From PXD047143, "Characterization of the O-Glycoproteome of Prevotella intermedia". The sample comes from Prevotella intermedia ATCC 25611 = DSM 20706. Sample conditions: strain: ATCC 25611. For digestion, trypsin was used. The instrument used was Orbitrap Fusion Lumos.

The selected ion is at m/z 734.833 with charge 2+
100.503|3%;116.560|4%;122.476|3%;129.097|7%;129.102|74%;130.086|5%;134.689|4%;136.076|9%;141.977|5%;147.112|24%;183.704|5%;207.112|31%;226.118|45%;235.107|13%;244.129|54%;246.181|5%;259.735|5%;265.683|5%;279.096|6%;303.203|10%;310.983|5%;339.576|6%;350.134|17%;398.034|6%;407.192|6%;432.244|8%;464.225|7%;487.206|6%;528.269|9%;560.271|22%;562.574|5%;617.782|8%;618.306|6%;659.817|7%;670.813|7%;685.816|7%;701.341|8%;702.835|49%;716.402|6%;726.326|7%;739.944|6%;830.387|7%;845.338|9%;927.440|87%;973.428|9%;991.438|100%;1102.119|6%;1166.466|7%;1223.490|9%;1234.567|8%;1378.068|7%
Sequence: AYDKPEM[Oxidation]GEEGVK, 95%
Modifications: oxidation on M7
Elemental formula: C62H97N15O24S
Share of listed intensity explained: 69%
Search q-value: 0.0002
Neutral mass: 1467.651 Da
Specificity: one end was not made by the enzyme
Order taken from the database: A1-Y2, P5-M7, G8-E9
Assignments:
100.503|3% none;116.560|4% none;122.476|3% none;129.097|7% none;129.102|74% y1-H2O;130.086|5% y1-NH3;134.689|4% none;136.076|9% imm(Y);141.977|5% none;147.112|24% y1;183.704|5% none;207.112|31% a2;226.118|45% none;235.107|13% b2;244.129|54% none;246.181|5% y2;259.735|5% none;265.683|5% none;279.096|6% none;303.203|10% y3;310.983|5% none;339.576|6% none;350.134|17% b3;398.034|6% none;407.192|6% internal YDK;432.244|8% y4;464.225|7% none;487.206|6% none;528.269|9% y10-CH4SO^2;560.271|22% y10^2;562.574|5% none;617.782|8% y11^2;618.306|6% y6;659.817|7% none;670.813|7% none;685.816|7% none;701.341|8% y7-CH4SO;702.835|49% precursor-CH4SO^2;716.402|6% none;726.326|7% precursor-NH3^2;739.944|6% none;830.387|7% y8-CH4SO;845.338|9% none;927.440|87% y9-CH4SO;973.428|9% y9-H2O;991.438|100% y9;1102.119|6% none;1166.466|7% b10;1223.490|9% b11;1234.567|8% y11;1378.068|7% none